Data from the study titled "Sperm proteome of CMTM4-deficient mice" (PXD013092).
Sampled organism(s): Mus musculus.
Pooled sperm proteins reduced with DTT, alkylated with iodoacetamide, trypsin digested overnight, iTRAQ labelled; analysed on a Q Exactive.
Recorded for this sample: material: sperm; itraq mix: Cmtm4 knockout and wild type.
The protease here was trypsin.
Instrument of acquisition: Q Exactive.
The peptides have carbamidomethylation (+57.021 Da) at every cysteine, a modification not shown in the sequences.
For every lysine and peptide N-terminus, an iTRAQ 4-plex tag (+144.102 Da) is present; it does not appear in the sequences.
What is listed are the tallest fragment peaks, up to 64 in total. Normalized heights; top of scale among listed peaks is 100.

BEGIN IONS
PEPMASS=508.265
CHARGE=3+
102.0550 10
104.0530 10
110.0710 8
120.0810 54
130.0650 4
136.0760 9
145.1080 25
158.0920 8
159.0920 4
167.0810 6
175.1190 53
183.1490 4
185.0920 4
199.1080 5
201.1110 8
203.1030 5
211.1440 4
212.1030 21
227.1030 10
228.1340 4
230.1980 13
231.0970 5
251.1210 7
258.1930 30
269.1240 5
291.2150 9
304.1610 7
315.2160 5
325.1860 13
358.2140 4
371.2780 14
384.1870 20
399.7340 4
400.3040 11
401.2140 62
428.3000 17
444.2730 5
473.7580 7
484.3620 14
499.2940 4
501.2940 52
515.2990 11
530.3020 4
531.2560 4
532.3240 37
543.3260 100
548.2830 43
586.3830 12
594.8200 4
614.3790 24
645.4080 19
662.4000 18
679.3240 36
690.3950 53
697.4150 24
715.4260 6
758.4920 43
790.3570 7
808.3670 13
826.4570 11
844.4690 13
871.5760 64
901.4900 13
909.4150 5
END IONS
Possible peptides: {"LWGLTEMFPER": "99%"}
Theoretical neutral mass: 1521.7772 Da
Intensity explained: 52%
Bonds covered: 10 of 10
Protein's organism: Mus musculus
Neutral mass: 1521.773 Da
Order not fixed by the main ion series: none
Matched peaks: 175.1190: y1+, 304.1610: y2+, 401.2140: y3+, 201.1110: y3++, 548.2830: y4+, 679.3240: y5+, 808.3670: y6+, 909.4150: y7+, 258.1930: b1+, 444.2730: b2+, 501.2940: b3+, 614.3790: b4+, 715.4260: b5+, 844.4690: b6+, 158.0920: y1-NH3+, 384.1870: y3-NH3+, 531.2560: y4-NH3+, 790.3570: y6-H2O+, 697.4150: b5-H2O+, 826.4570: b6-H2O+, 230.1980: a1+, 586.3830: a4+, 199.1080: int. PE-CO, 203.1030: int. TE-CO, 227.1030: int. PE, 231.0970: int. TE, 102.0550: immonium E, 104.0530: immonium M, 120.0810: immonium F, 159.0920: immonium W, 145.1080: cleaved tag